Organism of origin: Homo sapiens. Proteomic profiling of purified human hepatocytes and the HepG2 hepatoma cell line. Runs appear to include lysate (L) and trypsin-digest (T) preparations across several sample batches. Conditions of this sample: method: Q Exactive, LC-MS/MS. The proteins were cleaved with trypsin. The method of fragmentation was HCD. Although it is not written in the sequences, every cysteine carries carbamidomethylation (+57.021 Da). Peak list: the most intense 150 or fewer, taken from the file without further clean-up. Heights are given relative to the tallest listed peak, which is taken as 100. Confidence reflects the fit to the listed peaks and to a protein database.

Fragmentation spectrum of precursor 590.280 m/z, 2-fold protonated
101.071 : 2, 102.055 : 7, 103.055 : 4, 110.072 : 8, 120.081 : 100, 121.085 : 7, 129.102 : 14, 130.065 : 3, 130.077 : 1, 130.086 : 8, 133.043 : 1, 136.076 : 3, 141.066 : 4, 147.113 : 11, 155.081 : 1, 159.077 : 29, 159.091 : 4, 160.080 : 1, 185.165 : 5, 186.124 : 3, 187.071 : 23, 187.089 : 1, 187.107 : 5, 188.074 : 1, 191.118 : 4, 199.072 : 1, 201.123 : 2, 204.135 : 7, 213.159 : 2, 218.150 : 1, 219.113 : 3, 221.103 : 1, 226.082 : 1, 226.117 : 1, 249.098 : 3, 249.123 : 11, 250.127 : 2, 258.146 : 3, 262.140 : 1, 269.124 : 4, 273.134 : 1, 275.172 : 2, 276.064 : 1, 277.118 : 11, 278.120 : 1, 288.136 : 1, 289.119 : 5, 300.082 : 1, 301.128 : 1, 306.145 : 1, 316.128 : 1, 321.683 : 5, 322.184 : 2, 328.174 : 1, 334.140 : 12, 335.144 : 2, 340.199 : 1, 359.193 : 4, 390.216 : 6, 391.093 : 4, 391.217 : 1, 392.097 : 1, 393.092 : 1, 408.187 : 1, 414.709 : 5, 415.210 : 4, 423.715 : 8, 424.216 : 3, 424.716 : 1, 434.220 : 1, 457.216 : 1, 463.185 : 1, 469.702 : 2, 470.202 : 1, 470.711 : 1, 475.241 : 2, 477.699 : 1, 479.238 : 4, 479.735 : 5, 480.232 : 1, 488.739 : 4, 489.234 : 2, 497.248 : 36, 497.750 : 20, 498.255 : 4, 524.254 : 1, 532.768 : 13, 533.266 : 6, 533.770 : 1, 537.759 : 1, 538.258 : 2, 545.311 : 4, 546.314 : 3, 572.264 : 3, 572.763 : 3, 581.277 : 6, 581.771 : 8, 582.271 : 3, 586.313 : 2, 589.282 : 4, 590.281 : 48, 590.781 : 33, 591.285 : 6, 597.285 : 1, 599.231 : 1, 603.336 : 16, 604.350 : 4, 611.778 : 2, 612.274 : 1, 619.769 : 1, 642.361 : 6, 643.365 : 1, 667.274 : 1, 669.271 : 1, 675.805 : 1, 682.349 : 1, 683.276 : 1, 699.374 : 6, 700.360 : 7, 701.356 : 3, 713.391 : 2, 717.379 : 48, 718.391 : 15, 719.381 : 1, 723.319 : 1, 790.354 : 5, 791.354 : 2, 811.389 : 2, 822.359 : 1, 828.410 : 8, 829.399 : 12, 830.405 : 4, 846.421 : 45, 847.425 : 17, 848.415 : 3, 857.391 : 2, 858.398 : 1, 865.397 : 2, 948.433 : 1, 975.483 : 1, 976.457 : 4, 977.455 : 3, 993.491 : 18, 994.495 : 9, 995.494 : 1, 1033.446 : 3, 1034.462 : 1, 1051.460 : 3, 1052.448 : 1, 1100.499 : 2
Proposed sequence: DAFENGRWGK [0.99]
Modified residues: none | Calculated mass: 1178.5469 Da | Backbone bonds with an ion: 8 of 9 | From protein: Cytosolic 10-formyltetrahydrofolate dehydrogenase (ALDH1L1, O75891) | Residues: 470-479 | Taxon: Homo sapiens | Residues whose order the peaks leave open: G6-R7
Fragment matches:
- immonium F, 120.081
- parent^2, 590.281
- y6, 717.379
- y7, 846.421
- y8^2, 497.248
- parent^2 iso1, 590.781
- a2, 159.077
- b2, 187.071
- y8^2 iso1, 497.750
- y8, 993.491
- y7 iso1, 847.425
- y5, 603.336
- y1-H2O, 129.102
- y9^2, 532.768
- y7-NH3, 829.399
- b3, 334.140
- int. FE, 277.118
- y1, 147.113
- int. FE-CO, 249.123
- y8 iso1, 994.495
- y1-NH3, 130.086
- parent-NH3^2, 581.771
- y7^2, 423.715
- y7-H2O, 828.410
- immonium F iso1, 121.085
- y2, 204.135
- immonium E, 102.055
- y9^2 iso1, 533.266
- parent^2 iso2, 591.285
- y3, 390.216
- parent-H2O^2, 581.277
- b7, 790.354
- y7-H2O^2, 414.709
- y2-NH3, 187.107
- int. AF-CO, 191.118
- immonium W, 159.091
- y6^2, 359.193
- y8-NH3, 976.457
- y7-NH3 iso1, 830.405
- y7-H2O^2 iso1, 415.210
- y8-NH3^2, 488.739
- y8^2 iso2, 498.255
- int. AF, 219.113
- y7^2 iso1, 424.216
- parent-NH3^2 iso1, 582.271
- y2-H2O, 186.124
- y8-NH3 iso1, 977.455
- b9, 1033.446
- b7 iso1, 791.354
- y5-NH3, 586.313
- int. FE-CO iso1, 250.127
- b3 iso1, 335.144
- b3-H2O, 316.128
- y9-NH3^2, 524.254
- b4, 463.185
- int. ENGR, 457.216
- b2 iso1, 188.074
- y8-H2O, 975.483
- y9^2 iso2, 533.770
- y3 iso1, 391.217
- a3, 306.145
- y8 iso2, 995.494
- a2 iso1, 160.080
- y7^2 iso2, 424.716
- int. FE iso1, 278.120
- int. NGR, 328.174